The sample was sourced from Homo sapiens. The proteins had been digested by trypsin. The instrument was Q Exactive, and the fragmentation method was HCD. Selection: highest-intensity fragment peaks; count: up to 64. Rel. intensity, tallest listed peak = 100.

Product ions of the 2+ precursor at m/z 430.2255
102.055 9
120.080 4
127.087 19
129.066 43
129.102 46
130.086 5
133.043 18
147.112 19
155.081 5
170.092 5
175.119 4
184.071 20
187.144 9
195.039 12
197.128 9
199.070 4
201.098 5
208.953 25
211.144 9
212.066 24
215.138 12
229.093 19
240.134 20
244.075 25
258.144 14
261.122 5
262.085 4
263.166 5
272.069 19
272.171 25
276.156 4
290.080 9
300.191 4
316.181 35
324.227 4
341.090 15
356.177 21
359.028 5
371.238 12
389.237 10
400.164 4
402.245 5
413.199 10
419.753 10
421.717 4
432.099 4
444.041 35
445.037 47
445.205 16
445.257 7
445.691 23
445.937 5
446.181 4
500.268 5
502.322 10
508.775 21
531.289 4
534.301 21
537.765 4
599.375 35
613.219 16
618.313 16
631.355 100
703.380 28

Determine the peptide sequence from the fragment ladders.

The neutral mass of the precursor (m/z 430.2255, 2+) is 858.436 Da.

The y ladder begins at 19.018 (water plus a proton) and is read from the C-terminus:
y1 175.119: +156.101 = R
y2 272.171: +97.052 = P
y3 371.238: +99.067 = V
y4 534.301: +163.063 = Y
y5 631.355: +97.054 = P
Interval from the last y ion to the full peptide (MH+): 228.09 = a gap that could be M + P, or N + N

Sequence with mass gaps: {228.09}PYVPR.

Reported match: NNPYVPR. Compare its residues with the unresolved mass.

NN accounts for the 228.09 gap (calc. 228.086).
Whole peptide: calculated 858.435 Da, measured 858.436.

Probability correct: 0.98
Matched peaks:
175.12  y1
201.10  a2
212.07  b2-NH3
229.09  b2
272.17  y2
316.18  y5(2+)
371.24  y3
534.30  y4
631.36  y5